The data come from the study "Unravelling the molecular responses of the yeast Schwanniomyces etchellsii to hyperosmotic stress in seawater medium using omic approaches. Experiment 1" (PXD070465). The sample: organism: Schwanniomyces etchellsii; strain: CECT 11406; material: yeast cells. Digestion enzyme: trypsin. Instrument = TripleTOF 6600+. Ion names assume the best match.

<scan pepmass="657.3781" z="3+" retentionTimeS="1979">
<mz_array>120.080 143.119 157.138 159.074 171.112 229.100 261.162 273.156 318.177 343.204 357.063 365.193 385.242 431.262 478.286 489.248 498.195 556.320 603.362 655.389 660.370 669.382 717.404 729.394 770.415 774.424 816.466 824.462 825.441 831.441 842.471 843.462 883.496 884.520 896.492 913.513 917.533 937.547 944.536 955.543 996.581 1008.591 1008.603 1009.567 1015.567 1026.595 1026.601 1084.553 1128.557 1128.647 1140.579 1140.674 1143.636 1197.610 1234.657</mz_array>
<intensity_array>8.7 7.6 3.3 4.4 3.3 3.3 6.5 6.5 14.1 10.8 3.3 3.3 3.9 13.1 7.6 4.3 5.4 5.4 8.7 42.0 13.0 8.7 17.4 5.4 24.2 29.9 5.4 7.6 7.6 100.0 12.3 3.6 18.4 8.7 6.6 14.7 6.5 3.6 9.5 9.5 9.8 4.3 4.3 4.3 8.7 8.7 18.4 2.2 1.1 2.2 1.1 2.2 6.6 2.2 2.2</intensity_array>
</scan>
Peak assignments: [(343.204, "y3"), (603.362, "y5"), (660.370, "y6"), (717.404, "y7"), (774.424, "y8"), (831.441, "y9"), (944.536, "y10"), (1015.567, "y11"), (1128.647, "y12"), (729.394, "b6"), (365.193, "b6(2+)"), (842.471, "b7"), (955.543, "b8"), (478.286, "b8(2+)"), (1026.601, "b9"), (556.320, "y12-17(2+)"), (824.462, "b7-18"), (825.441, "b7-17"), (937.547, "b8-18"), (1008.591, "b9-18"), (1009.567, "b9-17"), (143.119, "int(IG-28)"), (171.112, "int(IG)"), (318.177, "int(GFI)"), (120.080, "imm(F)")]
Shortlist: {"QFKPDLIIAIGGGGFIPAR": "99%"}
Formula: C93H148N24O23
Theoretical neutral mass: 1969.1149 Da
Mass error: -1.2 ppm
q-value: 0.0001
Measured neutral mass: 1969.112 Da
Residues the ladder does not order: Q1-L6, F15-I16, P17-R19